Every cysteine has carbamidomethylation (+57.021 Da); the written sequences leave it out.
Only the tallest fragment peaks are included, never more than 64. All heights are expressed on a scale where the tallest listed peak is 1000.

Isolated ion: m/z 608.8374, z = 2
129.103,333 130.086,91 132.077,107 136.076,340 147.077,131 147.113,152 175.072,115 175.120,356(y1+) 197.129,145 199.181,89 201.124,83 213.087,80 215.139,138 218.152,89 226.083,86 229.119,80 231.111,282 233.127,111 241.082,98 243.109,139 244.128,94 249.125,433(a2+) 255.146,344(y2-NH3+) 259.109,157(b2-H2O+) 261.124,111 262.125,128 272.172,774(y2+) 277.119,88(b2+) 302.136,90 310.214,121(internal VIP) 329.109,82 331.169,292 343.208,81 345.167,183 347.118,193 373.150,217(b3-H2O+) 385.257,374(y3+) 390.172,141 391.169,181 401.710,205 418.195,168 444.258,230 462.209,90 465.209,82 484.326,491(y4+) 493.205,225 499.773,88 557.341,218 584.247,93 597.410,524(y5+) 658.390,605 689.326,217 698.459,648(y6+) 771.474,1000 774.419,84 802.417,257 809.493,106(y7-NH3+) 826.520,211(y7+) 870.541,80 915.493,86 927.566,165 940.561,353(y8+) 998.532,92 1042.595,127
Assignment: EFNQTLVIPR (near certain)
Modifications: none; Chemical formula: C55H89N15O16; Calculated mass: 1215.6612 Da; Mass error: -0.8 ppm; Intensity explained: 38%; Order taken from the database: E1-F2

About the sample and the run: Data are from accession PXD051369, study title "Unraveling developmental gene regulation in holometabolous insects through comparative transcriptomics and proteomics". The sample was prepared from Bombyx mori. Sample conditions: material: whole animal; time: pupa, day 3 post-pupation; stage: pupa. Proteolysis was carried out with trypsin. The mass spectrometer used was Orbitrap Exploris 480, with HCD as the fragmentation method.